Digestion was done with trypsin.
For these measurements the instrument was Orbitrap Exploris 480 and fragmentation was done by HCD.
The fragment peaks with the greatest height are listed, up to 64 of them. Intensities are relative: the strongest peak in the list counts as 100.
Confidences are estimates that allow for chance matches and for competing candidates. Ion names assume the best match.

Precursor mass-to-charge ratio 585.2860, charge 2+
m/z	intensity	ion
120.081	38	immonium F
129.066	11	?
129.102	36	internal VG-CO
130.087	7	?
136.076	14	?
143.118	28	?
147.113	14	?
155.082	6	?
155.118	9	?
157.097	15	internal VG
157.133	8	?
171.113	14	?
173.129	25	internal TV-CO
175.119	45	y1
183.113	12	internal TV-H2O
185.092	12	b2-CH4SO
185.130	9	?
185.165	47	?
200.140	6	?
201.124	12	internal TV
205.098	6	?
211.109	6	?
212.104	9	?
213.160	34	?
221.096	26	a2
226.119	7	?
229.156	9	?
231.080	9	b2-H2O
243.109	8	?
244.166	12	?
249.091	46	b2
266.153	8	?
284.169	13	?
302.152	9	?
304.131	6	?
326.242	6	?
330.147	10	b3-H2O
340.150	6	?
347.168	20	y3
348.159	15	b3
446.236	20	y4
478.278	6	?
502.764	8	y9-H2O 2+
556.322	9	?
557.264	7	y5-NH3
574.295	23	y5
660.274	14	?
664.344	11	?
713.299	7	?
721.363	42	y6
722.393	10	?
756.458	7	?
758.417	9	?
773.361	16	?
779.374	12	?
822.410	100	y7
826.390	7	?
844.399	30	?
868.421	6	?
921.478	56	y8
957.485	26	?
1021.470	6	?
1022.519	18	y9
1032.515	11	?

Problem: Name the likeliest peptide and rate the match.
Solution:
- M[+15.9949]TVTFQVGDR [99%]

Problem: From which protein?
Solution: P24 complex component (EMP24, A0ABP0E231, Sporothrix epigloea), residues 44 to 53.

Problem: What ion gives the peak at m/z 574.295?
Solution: The m/z 574.295 peak is y5, meaning the last 5 residues (QVGDR), charge 1+.

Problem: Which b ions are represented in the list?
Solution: b2 and b3.